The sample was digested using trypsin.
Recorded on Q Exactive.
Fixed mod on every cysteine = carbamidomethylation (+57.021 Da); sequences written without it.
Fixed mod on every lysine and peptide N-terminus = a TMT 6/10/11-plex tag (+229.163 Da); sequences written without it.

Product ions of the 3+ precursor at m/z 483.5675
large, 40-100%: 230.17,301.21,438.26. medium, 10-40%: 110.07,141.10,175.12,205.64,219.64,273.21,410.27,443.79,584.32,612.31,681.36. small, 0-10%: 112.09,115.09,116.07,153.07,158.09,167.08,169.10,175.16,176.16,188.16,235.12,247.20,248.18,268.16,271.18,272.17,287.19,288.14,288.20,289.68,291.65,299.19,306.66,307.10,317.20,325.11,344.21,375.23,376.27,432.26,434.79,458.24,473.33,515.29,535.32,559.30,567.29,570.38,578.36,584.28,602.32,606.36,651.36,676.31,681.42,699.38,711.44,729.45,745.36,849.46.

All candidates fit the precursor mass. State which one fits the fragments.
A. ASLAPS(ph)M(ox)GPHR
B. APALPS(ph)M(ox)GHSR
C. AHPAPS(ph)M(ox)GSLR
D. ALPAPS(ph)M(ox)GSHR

C
Count of matched b and y ions: 2 for A, 2 for B, 10 for C and 2 for D.

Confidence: almost certain
Labelled peaks: 175.12 = y1 +R, 288.20 = y2 +L, 375.23 = y3 +S, 432.26 = y4 +G, 301.21 = b1 +A, 438.26 = b2 +H, 219.64 = b2(2+), 535.32 = b3 +P, 268.16 = b3(2+), 606.36 = b4 +A, 158.09 = y1-NH3, 271.18 = y2-NH3, 515.29 = y5-CH4SO, 745.36 = y7-H3PO4, 273.21 = a1, 410.27 = a2, 578.36 = a4, 141.10 = int(PA-CO), 169.10 = int(PA), 235.12 = int(HP), 110.07 = imm H, 112.09 = imm R-NH3, 230.17 = tag ion